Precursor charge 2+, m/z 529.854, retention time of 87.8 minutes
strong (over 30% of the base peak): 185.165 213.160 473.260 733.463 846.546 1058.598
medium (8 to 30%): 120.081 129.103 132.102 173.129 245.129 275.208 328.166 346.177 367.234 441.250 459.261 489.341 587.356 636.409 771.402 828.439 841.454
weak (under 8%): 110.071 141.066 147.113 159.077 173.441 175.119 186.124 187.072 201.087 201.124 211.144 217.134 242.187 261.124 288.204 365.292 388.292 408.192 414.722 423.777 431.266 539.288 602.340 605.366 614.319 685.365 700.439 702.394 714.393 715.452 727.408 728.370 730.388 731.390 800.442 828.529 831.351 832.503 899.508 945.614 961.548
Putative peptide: LVIPFTIKK
Confidence: very high, 99%
Mods: none
Calculated mass: 1057.6900 Da
Backbone bonds with an ion: 8 of 8
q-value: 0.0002
Source protein: Filamin-A (FLNA, P21333)
Position in protein: 1793-1801
Neutral mass: 1057.693 Da
Residues the ladder does not order: none
Fragment assignments: [(147.113, "y1 +K"), (275.208, "y2 +K"), (388.292, "y3 +I"), (489.341, "y4 +T"), (636.409, "y5 +F"), (733.463, "y6 +P"), (367.234, "y6^2+"), (846.546, "y7 +I"), (423.777, "y7^2+"), (945.614, "y8 +V"), (213.160, "b2 +LV"), (129.103, "y1-H2O"), (715.452, "y6-H2O"), (828.529, "y7-H2O"), (185.165, "a2"), (328.166, "int. PFT-H2O"), (346.177, "int. PFT"), (459.261, "int. IPFT"), (587.356, "int. PFTIK"), (120.081, "F immonium")]

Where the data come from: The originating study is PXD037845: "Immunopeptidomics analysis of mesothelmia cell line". The biological material was derived from Homo sapiens. Data were acquired on peptides that had not been treated with a protease. Acquired on Orbitrap Fusion.